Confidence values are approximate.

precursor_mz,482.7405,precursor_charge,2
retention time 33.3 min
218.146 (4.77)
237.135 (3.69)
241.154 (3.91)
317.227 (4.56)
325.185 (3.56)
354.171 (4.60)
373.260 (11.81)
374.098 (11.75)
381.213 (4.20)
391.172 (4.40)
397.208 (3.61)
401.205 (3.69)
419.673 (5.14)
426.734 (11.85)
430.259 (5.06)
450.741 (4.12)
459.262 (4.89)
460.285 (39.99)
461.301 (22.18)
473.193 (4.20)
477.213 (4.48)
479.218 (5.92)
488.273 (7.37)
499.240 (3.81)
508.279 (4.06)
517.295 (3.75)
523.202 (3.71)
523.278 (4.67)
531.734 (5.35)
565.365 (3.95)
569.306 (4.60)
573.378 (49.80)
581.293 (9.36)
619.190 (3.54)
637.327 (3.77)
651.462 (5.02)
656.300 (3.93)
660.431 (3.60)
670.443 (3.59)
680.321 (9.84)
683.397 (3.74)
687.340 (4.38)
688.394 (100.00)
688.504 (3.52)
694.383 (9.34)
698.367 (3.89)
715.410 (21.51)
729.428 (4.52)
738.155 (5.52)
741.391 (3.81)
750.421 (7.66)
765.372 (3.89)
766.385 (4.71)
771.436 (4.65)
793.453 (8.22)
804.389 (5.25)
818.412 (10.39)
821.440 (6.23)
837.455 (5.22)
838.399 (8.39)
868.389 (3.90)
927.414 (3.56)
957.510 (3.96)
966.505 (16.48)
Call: EM(ox)DLSVVR [0.95]
PTMs: oxidation on M2
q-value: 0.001
Protein's organism: Homo sapiens
Neutral mass: 963.466 Da
Peak identities: 688.394 y6, 573.378 y5, 460.285 y4, 373.260 y3, 374.098 b3-H2O, 818.412 y7-NH3, 771.436 y7-CH4SO, 450.741 p-CH4SO^2

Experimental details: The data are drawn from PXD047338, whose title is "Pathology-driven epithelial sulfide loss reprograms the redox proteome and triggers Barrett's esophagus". The sample originates from Homo sapiens. The sample: material: esophageal biopsy. The proteins were cleaved with trypsin. Mass spectrometer used: timsTOF Pro 2.